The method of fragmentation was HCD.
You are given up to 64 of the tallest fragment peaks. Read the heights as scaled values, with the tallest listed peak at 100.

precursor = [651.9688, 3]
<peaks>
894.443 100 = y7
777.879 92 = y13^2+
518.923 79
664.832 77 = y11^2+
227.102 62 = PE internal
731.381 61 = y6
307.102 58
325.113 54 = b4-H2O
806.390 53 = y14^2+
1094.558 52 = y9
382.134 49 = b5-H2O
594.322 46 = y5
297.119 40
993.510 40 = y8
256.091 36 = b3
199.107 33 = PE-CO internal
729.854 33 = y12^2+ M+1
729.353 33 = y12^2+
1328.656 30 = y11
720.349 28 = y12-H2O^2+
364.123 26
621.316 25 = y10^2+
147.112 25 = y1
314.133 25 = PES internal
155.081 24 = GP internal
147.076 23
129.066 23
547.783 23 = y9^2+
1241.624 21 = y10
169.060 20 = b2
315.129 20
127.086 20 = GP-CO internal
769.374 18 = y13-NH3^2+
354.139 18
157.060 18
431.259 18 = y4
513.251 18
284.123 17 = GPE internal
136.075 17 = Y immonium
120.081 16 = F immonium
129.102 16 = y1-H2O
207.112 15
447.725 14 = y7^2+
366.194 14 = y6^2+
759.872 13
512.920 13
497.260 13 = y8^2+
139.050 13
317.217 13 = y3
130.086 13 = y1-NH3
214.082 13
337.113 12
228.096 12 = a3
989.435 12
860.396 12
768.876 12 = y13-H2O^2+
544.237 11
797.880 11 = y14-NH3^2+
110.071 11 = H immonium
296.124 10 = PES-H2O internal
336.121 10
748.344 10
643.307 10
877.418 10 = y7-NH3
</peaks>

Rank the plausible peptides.
(-17.03)-QGSSGPESFTVYHYNGLK (very high)

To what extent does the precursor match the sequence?
Theory gives m/z 651.9708; the error is then -3.0 ppm.

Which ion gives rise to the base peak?
The m/z 894.443 peak is y7, meaning the last 7 residues (YHYNGLK), charge 1+.